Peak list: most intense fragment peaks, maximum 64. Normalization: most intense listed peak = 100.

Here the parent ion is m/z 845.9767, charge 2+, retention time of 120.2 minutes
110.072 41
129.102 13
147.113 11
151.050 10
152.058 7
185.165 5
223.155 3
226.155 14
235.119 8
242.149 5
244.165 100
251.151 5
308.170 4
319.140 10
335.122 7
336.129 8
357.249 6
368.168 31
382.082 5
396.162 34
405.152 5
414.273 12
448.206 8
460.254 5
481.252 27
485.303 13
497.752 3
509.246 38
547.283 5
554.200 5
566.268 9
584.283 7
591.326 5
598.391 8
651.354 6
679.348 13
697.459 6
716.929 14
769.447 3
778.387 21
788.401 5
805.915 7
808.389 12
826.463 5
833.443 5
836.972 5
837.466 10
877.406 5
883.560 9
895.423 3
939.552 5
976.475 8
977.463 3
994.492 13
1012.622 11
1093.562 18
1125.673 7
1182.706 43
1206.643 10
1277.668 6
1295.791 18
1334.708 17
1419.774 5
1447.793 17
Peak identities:
m/z 147.11: y(1) +K
m/z 244.17: y(2) +P
m/z 357.25: y(3) +L
m/z 414.27: y(4) +G
m/z 485.30: y(5) +A
m/z 598.39: y(6) +I
m/z 697.46: y(7) +V
m/z 883.56: y(9) +SV
m/z 1125.67: y(11) +IE
m/z 1182.71: y(12) +G
m/z 1295.79: y(13) +L
m/z 716.93: y(14) 2+ +H
m/z 396.16: b(4)
m/z 509.25: b(5) +L
m/z 566.27: b(6) +G
m/z 679.35: b(7) +I
m/z 808.39: b(8) +E
m/z 895.42: b(9) +S
m/z 994.49: b(10) +V
m/z 497.75: b(10) 2+
m/z 1093.56: b(11) +V
m/z 547.28: b(11) 2+
m/z 1206.64: b(12) +I
m/z 1277.67: b(13) +A
m/z 1334.71: b(14) +G
m/z 1447.79: b(15) +L
m/z 129.10: y(1)-H2O
m/z 226.16: y(2)-H2O
m/z 877.41: b(9)-H2O
m/z 976.48: b(10)-H2O
m/z 977.46: b(10)-NH3
m/z 368.17: a(4)
m/z 481.25: a(5)
m/z 651.35: a(7)
m/z 836.97: precursor-H2O 2+
m/z 837.47: precursor-NH3 2+
m/z 223.16: HL-CO internal
m/z 242.15: IAG internal
m/z 251.15: HL internal
m/z 308.17: HLG internal
m/z 110.07: Imm-H
Likeliest peptide: GSNHLGIESVVIAGLPK
Confidence: near certain
Modified residues: none; Theoretical neutral mass: 1689.9414 Da; Matched intensity: 80%; Precursor neutral mass: 1689.939 Da; Order not fixed by the main ion series: G1-N3

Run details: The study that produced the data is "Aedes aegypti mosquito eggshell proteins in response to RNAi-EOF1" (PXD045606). The sample material stems from Aedes aegypti aegypti. Sample details: material: eggshell from mature ovarian follicles; extract: 6 M guanidine hydrochloride extraction, gel band; time: 4 days after blood meal. Enzyme: trypsin. The mass spectrometer was Q Exactive Plus.